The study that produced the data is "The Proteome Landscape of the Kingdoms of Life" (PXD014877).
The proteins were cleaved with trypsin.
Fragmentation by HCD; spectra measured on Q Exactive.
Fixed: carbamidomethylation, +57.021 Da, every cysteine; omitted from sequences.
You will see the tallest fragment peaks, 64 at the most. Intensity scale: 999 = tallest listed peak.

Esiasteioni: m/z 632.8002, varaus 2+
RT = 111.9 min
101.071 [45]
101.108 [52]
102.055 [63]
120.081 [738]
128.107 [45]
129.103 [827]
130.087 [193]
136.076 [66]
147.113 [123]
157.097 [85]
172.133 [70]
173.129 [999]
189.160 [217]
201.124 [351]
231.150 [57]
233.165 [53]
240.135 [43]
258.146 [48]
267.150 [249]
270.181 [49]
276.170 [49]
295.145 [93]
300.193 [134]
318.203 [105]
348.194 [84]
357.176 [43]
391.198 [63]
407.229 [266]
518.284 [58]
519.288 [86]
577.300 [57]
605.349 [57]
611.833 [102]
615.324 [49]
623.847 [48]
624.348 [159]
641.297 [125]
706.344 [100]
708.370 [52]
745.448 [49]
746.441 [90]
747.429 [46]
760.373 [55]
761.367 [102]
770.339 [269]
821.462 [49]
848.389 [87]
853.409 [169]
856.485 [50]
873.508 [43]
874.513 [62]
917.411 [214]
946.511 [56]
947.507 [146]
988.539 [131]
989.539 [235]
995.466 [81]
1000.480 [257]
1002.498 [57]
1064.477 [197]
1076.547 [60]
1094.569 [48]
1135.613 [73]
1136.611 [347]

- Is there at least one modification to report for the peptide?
  Yes, record oxidation on M7.

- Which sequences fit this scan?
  {"SIFFESM(+15.99)PYK": "99%"}

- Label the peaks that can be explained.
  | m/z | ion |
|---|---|
| 173.129 | a2 |
| 129.103 | y1-H2O |
| 120.081 | imm. F |
| 201.124 | b2 |
| 770.339 | y6 |
| 407.229 | y3 |
| 1000.480 | y8-CH4SO |
| 917.411 | y7 |
| 1064.477 | y8 |
| 130.087 | y1-NH3 |
| 853.409 | y7-CH4SO |
| 641.297 | y5 |
| 147.113 | y1 |
| 706.344 | y6-CH4SO |
| 348.194 | b3 |
| 136.076 | imm. Y |
| 102.055 | imm. E |
| 577.300 | y5-CH4SO |
| 101.108 | imm. K |

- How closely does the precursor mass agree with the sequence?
  That is an error of +1.0 ppm, since the calculated m/z is 632.7996.

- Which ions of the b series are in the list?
  b2 and b3.

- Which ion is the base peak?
  The peak at m/z 173.129 is the ion a2, which here means the first 2 residues (SI), charge 1+, minus CO.

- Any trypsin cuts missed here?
  None present.